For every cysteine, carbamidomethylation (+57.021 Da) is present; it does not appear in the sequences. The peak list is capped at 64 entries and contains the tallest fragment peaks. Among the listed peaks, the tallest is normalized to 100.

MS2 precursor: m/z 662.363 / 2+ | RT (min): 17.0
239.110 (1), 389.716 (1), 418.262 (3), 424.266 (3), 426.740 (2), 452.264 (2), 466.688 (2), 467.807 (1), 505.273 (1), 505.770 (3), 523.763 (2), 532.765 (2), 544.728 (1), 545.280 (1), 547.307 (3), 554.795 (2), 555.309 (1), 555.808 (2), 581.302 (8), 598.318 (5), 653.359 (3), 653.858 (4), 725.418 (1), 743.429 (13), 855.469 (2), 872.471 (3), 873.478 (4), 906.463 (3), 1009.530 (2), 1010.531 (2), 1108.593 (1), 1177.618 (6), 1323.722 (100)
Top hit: KSVHEPVQ(deam)TGLK
Confidence in the match: 99%
Close rivals: none
Chemical formula: C58H98N16O19
Bonds covered: 9 of 11
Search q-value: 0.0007
Source protein: ATP synthase subunit alpha (atpA, B8H5I2)
Residues: 141-152
Taxon: Caulobacter vibrioides
Stretches of unproven order: P6-V7, T9-G10
What each peak is: 418.26 -> y4, 547.31 -> y5, 743.43 -> y7, 872.47 -> y8, 1009.53 -> y9, 505.27 -> y9++, 1108.59 -> y10, 554.80 -> y10++, 598.32 -> y11++, 452.26 -> b4, 581.30 -> b5, 906.46 -> b8, 532.77 -> b10++, 1177.62 -> b11, 725.42 -> y7-H2O, 523.76 -> b10-H2O++, 424.27 -> a4, 653.36 -> parent-H2O++, 653.86 -> parent-NH3++, 1323.72 -> parent

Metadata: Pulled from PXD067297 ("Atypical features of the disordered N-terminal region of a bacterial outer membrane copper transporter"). Sample origin: Caulobacter vibrioides NA1000. Sample details: strain: NA1000; medium: PYE. Digestion of the proteins employed trypsin. The measurements were made on timsTOF Pro.